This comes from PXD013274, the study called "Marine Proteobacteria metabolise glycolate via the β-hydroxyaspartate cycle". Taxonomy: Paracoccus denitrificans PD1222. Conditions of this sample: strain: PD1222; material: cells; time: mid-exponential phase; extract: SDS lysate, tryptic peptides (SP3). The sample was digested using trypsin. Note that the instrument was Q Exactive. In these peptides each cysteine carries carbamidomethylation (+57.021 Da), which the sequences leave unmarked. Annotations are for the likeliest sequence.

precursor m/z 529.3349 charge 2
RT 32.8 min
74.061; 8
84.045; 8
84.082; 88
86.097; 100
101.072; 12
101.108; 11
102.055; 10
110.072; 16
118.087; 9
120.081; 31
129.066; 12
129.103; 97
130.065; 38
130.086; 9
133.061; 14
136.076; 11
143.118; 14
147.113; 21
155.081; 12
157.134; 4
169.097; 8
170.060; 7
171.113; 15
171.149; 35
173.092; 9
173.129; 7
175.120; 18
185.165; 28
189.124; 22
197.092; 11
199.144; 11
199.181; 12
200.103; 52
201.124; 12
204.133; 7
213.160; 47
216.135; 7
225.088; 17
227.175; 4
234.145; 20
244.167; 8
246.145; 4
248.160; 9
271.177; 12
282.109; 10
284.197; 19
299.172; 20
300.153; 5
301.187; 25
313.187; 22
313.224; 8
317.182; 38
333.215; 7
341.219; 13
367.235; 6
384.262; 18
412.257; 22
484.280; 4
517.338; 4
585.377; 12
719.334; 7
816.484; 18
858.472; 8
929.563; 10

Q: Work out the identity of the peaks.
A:
84.045  imm E-H2O
84.082  imm K-NH3
86.097  imm L/I
101.108  a1
102.055  imm E
129.103  y1-H2O
130.086  y1-NH3
147.113  y1
216.135  y2-H2O
234.145  y2
313.224  b3
333.215  y3
517.338  y5
816.484  y8
929.563  y9

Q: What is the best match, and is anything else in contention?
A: KLAEVIAVSK [99%]